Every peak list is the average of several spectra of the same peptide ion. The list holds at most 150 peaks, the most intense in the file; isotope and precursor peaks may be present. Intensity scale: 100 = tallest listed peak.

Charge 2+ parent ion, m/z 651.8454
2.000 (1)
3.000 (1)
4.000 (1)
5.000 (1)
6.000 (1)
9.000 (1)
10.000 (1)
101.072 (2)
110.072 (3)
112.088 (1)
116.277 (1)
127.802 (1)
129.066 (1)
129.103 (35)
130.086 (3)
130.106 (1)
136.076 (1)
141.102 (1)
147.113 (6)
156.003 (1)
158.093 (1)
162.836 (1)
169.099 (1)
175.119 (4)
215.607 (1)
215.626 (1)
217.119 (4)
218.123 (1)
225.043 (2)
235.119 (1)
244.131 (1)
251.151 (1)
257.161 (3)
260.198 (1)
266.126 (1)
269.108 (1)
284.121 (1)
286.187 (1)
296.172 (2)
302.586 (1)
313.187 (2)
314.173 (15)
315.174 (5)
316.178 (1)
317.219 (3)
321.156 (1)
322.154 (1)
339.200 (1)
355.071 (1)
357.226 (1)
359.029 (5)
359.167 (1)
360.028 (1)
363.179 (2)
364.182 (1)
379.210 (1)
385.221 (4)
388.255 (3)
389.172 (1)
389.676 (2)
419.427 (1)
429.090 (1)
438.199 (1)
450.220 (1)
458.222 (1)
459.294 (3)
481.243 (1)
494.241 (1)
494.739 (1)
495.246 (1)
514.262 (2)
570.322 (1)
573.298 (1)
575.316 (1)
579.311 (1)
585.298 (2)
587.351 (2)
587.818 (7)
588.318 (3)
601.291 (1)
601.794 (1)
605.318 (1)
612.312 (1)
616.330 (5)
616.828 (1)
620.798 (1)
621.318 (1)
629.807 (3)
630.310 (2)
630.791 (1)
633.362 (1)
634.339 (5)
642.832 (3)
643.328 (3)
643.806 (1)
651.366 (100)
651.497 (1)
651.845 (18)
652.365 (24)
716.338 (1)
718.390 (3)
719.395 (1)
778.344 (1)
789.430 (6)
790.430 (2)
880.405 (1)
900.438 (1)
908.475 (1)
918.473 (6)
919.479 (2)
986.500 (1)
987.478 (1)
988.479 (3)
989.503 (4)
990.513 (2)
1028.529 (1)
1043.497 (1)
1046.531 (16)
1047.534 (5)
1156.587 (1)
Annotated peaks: a_2+ = 101.072, b_2+ = 129.066, y_1-H2O+ = 129.103, y_1-NH3+ = 130.086, y_1-H2O+ isotope = 130.106, y_1+ = 147.113, b_3+ = 257.161, y_2+ = 260.198, b_4-H2O+ = 296.172, int. AAGL = 313.187, y_3+ = 317.219, a_5+ = 357.226, b_5+ = 385.221, y_4+ = 388.255, b_10++ = 458.222, y_5+ = 459.294, b_6+ = 514.262, y_6-NH3+ = 570.322, y_12-NH3++ = 579.311, b_7+ = 585.298, y_6+ = 587.351, y_12++ = 587.818, y_12++ isotope = 588.318, y_13++ = 616.330, y_13++ isotope = 616.828, prec-NH3++ = 643.328, prec++ = 651.845, b_8+ = 716.338, y_7+ = 718.390, y_7+ isotope = 719.395, y_8+ = 789.430, y_8+ isotope = 790.430, y_9+ = 918.473, y_9+ isotope = 919.479, y_10+ = 989.503, y_10+ isotope = 990.513, y_11-H2O+ = 1028.529, b_12+ = 1043.497, y_11+ = 1046.531, y_11+ isotope = 1047.534, b_13+ = 1156.587
Putative peptide: AGKGAEAMQAAGLK - 99%
Mods: none | Chemical formula: C54H95N17O18S | Theoretical neutral mass: 1301.6762 Da | Intensity explained: 42% | Cleavages seen: 13 of 13 | From protein: Periplasmic chaperone PpiD (ppiD, P0ADY1) | Protein's organism: Escherichia coli

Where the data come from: The sample derives from Escherichia coli. Precursor fragmentation: HCD.